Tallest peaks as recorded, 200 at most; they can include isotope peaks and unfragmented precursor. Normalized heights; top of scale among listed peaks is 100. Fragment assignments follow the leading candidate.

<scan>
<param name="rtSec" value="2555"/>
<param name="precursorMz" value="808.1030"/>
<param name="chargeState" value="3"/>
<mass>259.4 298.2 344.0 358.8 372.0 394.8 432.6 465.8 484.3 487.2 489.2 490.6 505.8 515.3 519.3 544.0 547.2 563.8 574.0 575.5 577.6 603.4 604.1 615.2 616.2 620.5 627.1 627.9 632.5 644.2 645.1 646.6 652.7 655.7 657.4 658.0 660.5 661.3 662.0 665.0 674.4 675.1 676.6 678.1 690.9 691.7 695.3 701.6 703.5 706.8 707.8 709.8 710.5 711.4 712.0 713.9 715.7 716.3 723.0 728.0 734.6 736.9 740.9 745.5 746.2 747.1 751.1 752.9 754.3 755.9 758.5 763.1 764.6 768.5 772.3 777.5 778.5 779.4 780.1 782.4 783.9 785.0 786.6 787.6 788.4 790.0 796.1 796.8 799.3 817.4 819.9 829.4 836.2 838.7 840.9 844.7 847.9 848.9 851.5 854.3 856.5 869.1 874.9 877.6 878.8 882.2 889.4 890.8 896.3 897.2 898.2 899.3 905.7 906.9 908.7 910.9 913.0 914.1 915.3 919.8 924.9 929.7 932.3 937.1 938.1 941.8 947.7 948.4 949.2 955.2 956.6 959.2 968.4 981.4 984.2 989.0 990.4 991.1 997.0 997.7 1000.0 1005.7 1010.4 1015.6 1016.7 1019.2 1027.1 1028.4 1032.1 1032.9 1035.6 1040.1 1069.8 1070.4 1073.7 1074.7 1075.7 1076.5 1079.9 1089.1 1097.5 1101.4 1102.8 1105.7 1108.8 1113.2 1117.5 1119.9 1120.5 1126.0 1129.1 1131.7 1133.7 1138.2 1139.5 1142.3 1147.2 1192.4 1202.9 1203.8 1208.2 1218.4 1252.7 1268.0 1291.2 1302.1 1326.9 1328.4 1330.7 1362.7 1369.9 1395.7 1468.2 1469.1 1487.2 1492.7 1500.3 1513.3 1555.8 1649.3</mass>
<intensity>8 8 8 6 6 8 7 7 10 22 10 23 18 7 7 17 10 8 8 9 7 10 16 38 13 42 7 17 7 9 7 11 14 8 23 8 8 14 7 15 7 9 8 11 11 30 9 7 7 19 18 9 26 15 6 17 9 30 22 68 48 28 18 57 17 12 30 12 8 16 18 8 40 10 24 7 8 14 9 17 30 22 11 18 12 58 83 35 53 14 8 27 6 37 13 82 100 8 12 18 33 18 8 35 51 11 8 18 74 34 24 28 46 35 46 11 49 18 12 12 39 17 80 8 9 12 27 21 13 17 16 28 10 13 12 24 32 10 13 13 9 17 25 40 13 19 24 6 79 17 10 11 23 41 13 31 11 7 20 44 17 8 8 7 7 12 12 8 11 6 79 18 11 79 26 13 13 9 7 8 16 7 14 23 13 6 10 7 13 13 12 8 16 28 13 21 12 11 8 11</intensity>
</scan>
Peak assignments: 487.2 is y4, 615.2 is y5, 716.3 is y6, 829.4 is y7, 465.8 is y8++, 1218.4 is y12, 847.9 is y17++, 1070.4 is y21++, 627.1 is b6, 932.3 is b9, 1492.7 is b16, 968.4 is b20++, 1032.1 is b21++, 1089.1 is b22++, 1138.2 is b23++, 844.7 is b18-H2O++, 616.2 is y5 M+1
Plausible peptides: {"ALVTELTGFGSQSGGSTLTQQLVK": 0.99}
Modifications: none | Formula: C105H176N28O37 | Theoretical neutral mass: 2421.2751 Da | Intensity explained: 17% | Backbone bonds with an ion: 13 of 23 | From protein: Penicillin-binding protein (C8U37_109114, A0A2T5IKJ1) | Residues: 205-228 | Precursor neutral mass: 2421.287 Da | Order not fixed by the main ion series: A1-V3, T4-L6, G8-F9, G10-Q12, S13-S16

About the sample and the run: Sampled organism(s): Trichococcus patagoniensis. The sample: strain: DSM 18806T; material: cells; treatment: growth at 30 °C; extract: French press lysate, in-gel tryptic digest; fraction: gel slice a. Enzyme used for proteolysis: trypsin. The instrument was LTQ Orbitrap, and the fragmentation method was CID. Fragment tolerance: 0.5 m/z.